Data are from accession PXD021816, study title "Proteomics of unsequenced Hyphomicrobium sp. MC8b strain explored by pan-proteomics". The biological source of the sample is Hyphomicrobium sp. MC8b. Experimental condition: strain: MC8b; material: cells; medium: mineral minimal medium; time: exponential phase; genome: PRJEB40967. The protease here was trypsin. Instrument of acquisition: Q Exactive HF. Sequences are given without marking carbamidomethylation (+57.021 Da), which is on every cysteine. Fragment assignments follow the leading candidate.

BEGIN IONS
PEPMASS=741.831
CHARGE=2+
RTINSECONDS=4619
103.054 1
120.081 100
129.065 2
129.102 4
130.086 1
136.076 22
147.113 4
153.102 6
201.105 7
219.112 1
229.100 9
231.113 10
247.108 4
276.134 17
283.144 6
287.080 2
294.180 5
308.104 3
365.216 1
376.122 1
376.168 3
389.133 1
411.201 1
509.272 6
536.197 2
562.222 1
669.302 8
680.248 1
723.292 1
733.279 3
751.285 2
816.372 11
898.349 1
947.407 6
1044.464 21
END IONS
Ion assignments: y1 at 147.113, y2 at 294.180, y3 at 365.216, y5 at 509.272, y6 at 669.302, y7 at 816.372, y8 at 947.407, y9 at 1044.464, b2 at 129.065, b3 at 276.134, y1-H2O at 129.102, y1-NH3 at 130.086, internal-PM-CO at 201.105, internal-AF at 219.112, internal-PM at 229.100, internal-FC at 308.104, internal-PMF at 376.168, internal-PMFC at 536.197, internal-PMFCGS at 680.248, imm F at 120.081, imm Y at 136.076
Shortlist: {"GAFYPMFCGSAFK": "99%"}
Chemical formula: C70H95N15O17S2
Share of listed intensity explained: 85%
Cleavages seen: 10 of 12
From protein: Elongation factor G (fusA, N0B7G1)
Residues: 257-269